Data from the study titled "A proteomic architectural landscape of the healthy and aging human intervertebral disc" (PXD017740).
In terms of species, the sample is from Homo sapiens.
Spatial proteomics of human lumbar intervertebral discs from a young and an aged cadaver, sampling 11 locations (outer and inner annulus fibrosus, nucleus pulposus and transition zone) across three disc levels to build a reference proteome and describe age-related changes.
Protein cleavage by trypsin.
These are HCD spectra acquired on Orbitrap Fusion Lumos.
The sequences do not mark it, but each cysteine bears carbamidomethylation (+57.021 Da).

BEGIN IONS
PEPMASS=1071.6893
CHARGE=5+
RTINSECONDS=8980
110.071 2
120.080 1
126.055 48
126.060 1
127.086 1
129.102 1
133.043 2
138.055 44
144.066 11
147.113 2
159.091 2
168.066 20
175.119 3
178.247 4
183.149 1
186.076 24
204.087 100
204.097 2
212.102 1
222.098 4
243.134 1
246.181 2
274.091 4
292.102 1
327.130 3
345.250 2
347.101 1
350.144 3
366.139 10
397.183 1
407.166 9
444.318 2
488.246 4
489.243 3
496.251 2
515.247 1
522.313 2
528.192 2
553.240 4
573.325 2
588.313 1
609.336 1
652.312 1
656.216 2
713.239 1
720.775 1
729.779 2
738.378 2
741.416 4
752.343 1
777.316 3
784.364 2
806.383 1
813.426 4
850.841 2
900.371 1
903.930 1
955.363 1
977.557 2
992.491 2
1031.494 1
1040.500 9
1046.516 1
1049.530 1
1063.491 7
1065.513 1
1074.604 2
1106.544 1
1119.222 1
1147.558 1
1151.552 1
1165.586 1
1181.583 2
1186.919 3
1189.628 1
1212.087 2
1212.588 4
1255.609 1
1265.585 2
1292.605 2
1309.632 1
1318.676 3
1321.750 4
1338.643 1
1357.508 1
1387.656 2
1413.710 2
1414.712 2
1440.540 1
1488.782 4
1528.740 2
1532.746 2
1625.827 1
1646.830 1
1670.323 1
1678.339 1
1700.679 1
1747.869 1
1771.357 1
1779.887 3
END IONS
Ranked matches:
1. VPNNALEGLENLTALYLQHNEIQEVGSSM[Oxidation]R plus an N-glycan near 1997 Da; its composition is open, taking the precursor as the M+2 isotope peak - 0.90
Precursor neutral mass: 5353.410 Da
Fragment assignments: ox HexNAc at 204.087, ox HexNAc fragment at 138.055, ox HexNAc-H2O at 186.076, ox HexNAc-2H2O at 168.066, ox HexNAc fragment at 144.066, ox HexHexNAc at 366.139, y5 at 553.240, Y1³⁺ at 1186.919, y5-CH4SO at 489.243, Y1²⁺ at 1779.887, y1 at 175.119, b7 at 738.378, b5 at 496.251, imm H at 110.071, ox Hex2HexNAc at 528.192, y11 at 1265.585, Y0³⁺ at 1119.222, b11 at 1151.552, b6 at 609.336, internal-PNNA at 397.183, internal-PN at 212.102, y6-CH4SO at 588.313, y12-CH4SO at 1338.643, y6 at 652.312, y18²⁺ at 1046.516, Y0²⁺ at 1678.339, y23²⁺ at 1309.632, y15²⁺ at 903.930, internal-LE at 243.134